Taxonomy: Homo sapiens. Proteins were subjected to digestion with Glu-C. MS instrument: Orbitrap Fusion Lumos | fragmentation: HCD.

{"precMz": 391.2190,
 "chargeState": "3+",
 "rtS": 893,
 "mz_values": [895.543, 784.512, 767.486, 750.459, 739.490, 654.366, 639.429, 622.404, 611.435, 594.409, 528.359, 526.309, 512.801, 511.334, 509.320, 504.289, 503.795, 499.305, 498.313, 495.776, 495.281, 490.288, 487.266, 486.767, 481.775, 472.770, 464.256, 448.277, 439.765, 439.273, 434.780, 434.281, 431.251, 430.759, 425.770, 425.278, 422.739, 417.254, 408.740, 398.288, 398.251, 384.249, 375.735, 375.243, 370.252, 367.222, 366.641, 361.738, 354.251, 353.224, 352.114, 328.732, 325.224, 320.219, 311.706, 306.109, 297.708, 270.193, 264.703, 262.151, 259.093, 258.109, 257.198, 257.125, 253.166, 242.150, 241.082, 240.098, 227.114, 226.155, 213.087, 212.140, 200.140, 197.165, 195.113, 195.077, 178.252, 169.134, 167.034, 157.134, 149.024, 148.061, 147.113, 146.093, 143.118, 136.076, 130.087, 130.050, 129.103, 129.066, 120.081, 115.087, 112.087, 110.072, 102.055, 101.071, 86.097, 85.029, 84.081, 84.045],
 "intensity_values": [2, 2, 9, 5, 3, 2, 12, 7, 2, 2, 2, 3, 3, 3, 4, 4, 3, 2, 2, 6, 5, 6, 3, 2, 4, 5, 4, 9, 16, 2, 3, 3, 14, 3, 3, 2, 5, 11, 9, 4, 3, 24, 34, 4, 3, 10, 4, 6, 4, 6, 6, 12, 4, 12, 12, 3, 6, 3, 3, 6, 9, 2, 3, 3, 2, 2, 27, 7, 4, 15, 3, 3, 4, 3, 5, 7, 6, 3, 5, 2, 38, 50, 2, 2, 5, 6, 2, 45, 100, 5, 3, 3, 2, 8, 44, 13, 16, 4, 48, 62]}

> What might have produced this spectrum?
KLRLQQQEE (confidence 98%)

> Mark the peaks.
Imm-E-18 = 84.05, Imm-K-17 = 84.08, Imm-L/I = 86.10, Imm-Q = 101.07, Imm-E = 102.06, Imm-R-17 = 112.09, y1-18 = 130.05, y1 = 148.06, y2-18 = 259.09, b5-17^2+ = 311.71, b5^2+ = 320.22, b6-18^2+ = 375.24, b6-17^2+ = 375.74, b6^2+ = 384.25, int RLQ = 398.25, b3 = 398.29, b7-18^2+ = 439.27, b7-17^2+ = 439.77, b7^2+ = 448.28, b8-18^2+ = 503.80, b8-17^2+ = 504.29, int LRLQ = 511.33, b8^2+ = 512.80, int RLQQ = 526.31, a5 = 611.44, b5-17 = 622.40, b5 = 639.43, a6 = 739.49, b6-17 = 750.46, b6 = 767.49, b7 = 895.54

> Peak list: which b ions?
b3, b5, b6, b7 and b8.